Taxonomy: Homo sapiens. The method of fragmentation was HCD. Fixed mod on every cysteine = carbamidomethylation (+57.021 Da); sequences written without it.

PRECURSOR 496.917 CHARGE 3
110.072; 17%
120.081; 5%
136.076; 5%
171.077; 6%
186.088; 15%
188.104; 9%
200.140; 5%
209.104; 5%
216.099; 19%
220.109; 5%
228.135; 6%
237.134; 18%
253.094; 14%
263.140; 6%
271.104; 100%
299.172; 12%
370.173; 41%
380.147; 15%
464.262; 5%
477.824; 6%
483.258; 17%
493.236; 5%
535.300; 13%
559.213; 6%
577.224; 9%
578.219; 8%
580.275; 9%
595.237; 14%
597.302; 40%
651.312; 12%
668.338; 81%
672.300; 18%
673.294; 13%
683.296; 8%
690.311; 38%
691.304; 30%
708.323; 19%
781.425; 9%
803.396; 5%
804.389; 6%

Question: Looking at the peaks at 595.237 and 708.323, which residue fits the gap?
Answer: A residue mass of 113.084, that of leucine or isoleucine (L/I), matches the observed gap of 113.086.

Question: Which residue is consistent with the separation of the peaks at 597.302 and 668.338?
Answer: The observed gap, 71.036, agrees with the residue mass of alanine (A), 71.037.

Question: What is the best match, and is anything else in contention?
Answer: NTTYDLIANIVHD (0.99)

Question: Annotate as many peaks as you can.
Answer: y2 (271.104) | y3 (370.173) | y4 (483.258) | y5 (597.302) | y6 (668.338) | y7 (781.425) | b2 (216.099) | b5 (595.237) | b6 (708.323) | y2-H2O (253.094) | y5-NH3 (580.275) | y6-NH3 (651.312) | b5-H2O (577.224) | b6-H2O (690.311) | b7-H2O (803.396) | a2 (188.104) | internal AN (186.088) | internal NI-CO (200.140) | internal NI (228.135) | internal VH (237.134) | internal IAN (299.172) | internal TYD (380.147) | internal NIVH (464.262) | immonium H (110.072) | immonium Y (136.076)

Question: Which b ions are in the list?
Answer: b2, b5 and b6.